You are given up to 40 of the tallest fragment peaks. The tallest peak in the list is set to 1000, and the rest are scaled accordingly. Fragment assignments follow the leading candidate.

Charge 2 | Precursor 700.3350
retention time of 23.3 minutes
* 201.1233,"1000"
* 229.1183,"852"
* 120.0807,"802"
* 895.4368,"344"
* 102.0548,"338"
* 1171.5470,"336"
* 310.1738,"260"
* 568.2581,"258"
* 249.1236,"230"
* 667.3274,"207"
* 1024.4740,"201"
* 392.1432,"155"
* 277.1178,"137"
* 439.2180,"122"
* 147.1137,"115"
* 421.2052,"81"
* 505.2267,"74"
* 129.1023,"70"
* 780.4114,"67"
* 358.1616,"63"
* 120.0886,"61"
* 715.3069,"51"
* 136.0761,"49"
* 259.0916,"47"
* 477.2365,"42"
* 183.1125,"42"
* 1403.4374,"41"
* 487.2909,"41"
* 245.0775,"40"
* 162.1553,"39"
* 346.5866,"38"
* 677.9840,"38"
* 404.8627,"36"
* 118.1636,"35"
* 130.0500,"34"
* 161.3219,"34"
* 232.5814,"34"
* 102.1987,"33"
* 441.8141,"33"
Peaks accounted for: 102.05 [imm E], 120.08 [imm F], 129.10 [y1-H2O+], 136.08 [imm Y], 147.11 [y1+], 201.12 [a2+], 229.12 [b2+], 245.08 [int(ED)], 249.12 [int(EF-CO)], 259.09 [int(EE)], 277.12 [int(EF)], 310.17 [y2+], 358.16 [int(EDL)], 392.14 [int(FED)], 421.21 [y3-H2O+], 439.22 [y3+], 477.24 [a4+], 505.23 [b4+], 568.26 [y4+], 667.33 [y5+], 780.41 [y6+], 895.44 [y7+], 1024.47 [y8+], 1171.55 [y9+]
Interpretation: VEFEDLVEEYK
Est. probability: 99%
Modified residues: none
Calculated mass: 1398.6555 Da
Precursor error: -0.0 ppm
Share of listed intensity explained: 91%
Bond coverage: 9 of 10
Measured neutral mass: 1398.655 Da
Residues whose order the peaks leave open: V1-E2

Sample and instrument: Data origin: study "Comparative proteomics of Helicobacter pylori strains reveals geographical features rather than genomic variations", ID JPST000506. Experimental condition: organism: Helicobacter pylori. The proteins had been digested by trypsin.